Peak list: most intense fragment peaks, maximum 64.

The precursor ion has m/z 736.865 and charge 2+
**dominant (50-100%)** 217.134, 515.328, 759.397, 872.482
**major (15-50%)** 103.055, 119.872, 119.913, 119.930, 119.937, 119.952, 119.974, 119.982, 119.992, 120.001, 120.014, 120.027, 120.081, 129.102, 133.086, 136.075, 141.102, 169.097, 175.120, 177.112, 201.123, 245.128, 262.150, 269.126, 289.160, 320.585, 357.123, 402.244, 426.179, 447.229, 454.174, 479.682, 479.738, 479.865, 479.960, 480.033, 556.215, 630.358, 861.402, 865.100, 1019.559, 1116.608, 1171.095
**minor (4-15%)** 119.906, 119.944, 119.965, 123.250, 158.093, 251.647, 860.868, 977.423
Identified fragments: imm(F) 120.081; y1-NH3 158.093; y1 175.120; y2 289.160; b3 357.123; y3 402.244; a4 426.179; b4 454.174; y4 515.328; y5 630.358; y6 759.397; y7 872.482; y8 1019.559; y9 1116.608
Likeliest peptide: (-17.03)-QMNPFIEDILNR (99%)
Formula: C65H101N17O20S
Theoretical neutral mass: 1471.7129 Da
Bond coverage: 9 of 11
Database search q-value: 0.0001
Source protein: Exportin-T (XPOT, O43592)
Position in protein: 558-569
Protein's organism: Homo sapiens
Observed mass: 1471.715 Da
Order not shown by the fragments: Q1-N3

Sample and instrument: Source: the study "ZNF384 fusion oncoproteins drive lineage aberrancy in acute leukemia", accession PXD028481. This sample is of Homo sapiens origin. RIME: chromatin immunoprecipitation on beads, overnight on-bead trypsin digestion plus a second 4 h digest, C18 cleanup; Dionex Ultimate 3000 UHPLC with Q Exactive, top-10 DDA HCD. The sample was digested using trypsin. For these measurements the instrument was Q Exactive and fragmentation was done by HCD.